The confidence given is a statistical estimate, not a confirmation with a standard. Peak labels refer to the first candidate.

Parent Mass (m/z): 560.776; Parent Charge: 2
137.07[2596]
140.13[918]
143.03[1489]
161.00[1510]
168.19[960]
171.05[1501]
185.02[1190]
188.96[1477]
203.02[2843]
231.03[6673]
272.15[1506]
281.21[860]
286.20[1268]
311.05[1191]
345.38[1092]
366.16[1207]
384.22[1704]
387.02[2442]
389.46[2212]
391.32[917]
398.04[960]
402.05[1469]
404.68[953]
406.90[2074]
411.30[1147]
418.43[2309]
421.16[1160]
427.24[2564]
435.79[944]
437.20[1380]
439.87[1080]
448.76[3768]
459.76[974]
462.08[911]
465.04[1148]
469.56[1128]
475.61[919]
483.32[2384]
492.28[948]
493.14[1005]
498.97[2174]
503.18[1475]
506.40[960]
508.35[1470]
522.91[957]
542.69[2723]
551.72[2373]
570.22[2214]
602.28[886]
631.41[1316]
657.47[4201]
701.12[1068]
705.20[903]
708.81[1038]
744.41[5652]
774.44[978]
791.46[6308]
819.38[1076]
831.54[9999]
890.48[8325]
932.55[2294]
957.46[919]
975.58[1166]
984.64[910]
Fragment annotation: {"185.02": "y1", "384.22": "y3", "483.32": "y4", "570.22": "y5", "657.47": "y6", "744.41": "y7", "831.54": "y8", "932.55": "y9", "188.96": "b2", "168.19": "y1-NH3", "171.05": "b2-H2O", "272.15": "b3-H2O", "161.00": "a2", "551.72": "parent-H2O++"}
Peptide: TSTSSSSVQAR(+10.01) 99%
Molecular formula: C36[13C]6H75N11[15N]4O20; Theoretical neutral mass: 1119.5395 Da; Explained intensity: 31%; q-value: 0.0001; Protein's organism: Homo sapiens; Measured neutral mass: 1119.537 Da; Stretches of unproven order: T1-S2, Q9-A10

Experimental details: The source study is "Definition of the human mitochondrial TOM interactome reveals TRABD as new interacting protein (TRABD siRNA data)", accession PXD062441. The material is from Homo sapiens. Sample conditions: strain: HEK293 Flp-In T-REx; material: whole cell lysate; medium: SILAC DMEM high glucose with 10% dialyzed FBS; time: 72 h after siRNA transfection; silac mix: TRABD siRNA versus non-targeting siRNA. The digesting enzyme was trypsin. The mass spectrometer used was Orbitrap Ascend, with HCD as the fragmentation method. Low-resolution MS/MS; allow 0.5 m/z on fragment masses.